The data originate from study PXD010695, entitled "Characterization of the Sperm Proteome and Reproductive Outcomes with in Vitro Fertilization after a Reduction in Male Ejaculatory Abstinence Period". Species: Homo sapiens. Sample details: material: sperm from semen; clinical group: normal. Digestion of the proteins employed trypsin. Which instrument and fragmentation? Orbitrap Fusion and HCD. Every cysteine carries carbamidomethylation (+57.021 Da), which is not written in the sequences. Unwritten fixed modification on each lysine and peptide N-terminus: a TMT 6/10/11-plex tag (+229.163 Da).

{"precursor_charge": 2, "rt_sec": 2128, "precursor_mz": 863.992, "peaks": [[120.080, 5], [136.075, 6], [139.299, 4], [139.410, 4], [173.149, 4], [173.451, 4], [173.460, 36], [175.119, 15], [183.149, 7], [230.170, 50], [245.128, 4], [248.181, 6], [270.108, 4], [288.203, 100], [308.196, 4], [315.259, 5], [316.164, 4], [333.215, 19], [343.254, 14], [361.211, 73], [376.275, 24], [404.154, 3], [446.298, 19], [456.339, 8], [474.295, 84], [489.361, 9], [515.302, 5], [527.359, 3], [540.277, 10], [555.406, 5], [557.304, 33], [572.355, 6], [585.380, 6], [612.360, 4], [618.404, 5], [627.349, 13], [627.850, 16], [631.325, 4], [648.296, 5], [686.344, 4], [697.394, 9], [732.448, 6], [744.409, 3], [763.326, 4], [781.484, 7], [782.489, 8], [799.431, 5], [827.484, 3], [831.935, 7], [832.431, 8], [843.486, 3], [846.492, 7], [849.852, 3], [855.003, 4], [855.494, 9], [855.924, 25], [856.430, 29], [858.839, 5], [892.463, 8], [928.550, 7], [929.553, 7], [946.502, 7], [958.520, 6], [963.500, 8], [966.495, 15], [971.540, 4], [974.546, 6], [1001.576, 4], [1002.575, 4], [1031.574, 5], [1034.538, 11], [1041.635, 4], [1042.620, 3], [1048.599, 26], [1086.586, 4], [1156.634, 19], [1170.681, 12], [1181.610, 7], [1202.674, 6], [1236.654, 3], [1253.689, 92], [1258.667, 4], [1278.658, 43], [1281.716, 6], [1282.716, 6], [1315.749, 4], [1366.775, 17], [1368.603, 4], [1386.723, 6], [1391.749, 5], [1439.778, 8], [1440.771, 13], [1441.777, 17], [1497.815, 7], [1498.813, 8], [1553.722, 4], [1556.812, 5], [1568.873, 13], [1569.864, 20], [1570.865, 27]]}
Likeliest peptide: MLPPLFLEPGDLR (confidence 99%)
PTMs: only the fixed ones
Molecular formula: C78[13C]4H132N17[15N]O20S
Calculated mass: 1725.9691 Da
Explained intensity: 54%
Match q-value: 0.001
Species: Homo sapiens
Specificity: one end was not made by the enzyme
Residues whose order the peaks leave open: P4-L5, P9-D11
Fragment annotation:
288.203 y2
1253.689 y11
474.295 b2
361.211 b1
230.170 intact tag
557.304 y5
333.215 a1
1156.634 y10
446.298 a2
1441.777 b11 13C2
1366.775 y12
627.850 y11 2+ 13C
175.119 y1
1440.771 b11 13C
627.349 y11 2+
1170.681 b8
540.277 y5-NH3
697.394 internal-PPLFLE
1439.778 b11
781.484 b5
946.502 y8
929.553 b6 13C
928.550 b6
120.080 Imm-F
799.431 y7
1041.635 b7
308.196 internal-LPP
686.344 y6
270.108 internal-PGD
1236.654 y11-NH3